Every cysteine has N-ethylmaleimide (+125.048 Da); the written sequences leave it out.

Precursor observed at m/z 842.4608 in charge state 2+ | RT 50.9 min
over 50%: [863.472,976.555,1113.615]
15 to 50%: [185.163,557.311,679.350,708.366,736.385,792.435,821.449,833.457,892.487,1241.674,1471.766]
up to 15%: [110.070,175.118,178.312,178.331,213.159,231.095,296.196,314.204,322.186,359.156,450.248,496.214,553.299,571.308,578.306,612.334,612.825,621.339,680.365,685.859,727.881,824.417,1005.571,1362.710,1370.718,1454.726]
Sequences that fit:
#1 VITEQHIALTQQFR, probability 99%
Modified residues: none
Share of listed intensity explained: 94%
Cleavages seen: 12 of 13
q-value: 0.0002
Residues the ladder does not order: V1-I2
Fragment assignments:
| m/z | ion |
|---|---|
| 175.118 | y1 |
| 322.186 | y2 |
| 450.248 | y3 |
| 578.306 | y4 |
| 679.350 | y5 |
| 792.435 | y6 |
| 863.472 | y7 |
| 976.555 | y8 |
| 1113.615 | y9 |
| 557.311 | y9++ |
| 1241.674 | y10 |
| 621.339 | y10++ |
| 1370.718 | y11 |
| 685.859 | y11++ |
| 1471.766 | y12 |
| 736.385 | y12++ |
| 213.159 | b2 |
| 314.204 | b3 |
| 571.308 | b5 |
| 708.366 | b6 |
| 821.449 | b7 |
| 892.487 | b8 |
| 1005.571 | b9 |
| 612.334 | y10-H2O++ |
| 612.825 | y10-NH3++ |
| 1454.726 | y12-NH3 |
| 296.196 | b3-H2O |
| 553.299 | b5-H2O |
| 185.163 | a2 |
| 833.457 | p-H2O++ |
| 231.095 | internal TE |
| 359.156 | internal TEQ |
| 496.214 | internal TEQH |
| 110.070 | immonium H |

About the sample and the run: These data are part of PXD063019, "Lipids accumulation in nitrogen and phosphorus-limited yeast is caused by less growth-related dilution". The study covers Yarrowia lipolytica and Rhodotorula toruloides. Sample conditions: strain: IFO0880; material: cells; method: label-free data-dependent acquisition, Orbitrap Fusion Lumos. The proteins had been digested by trypsin. Fragmentation used: HCD.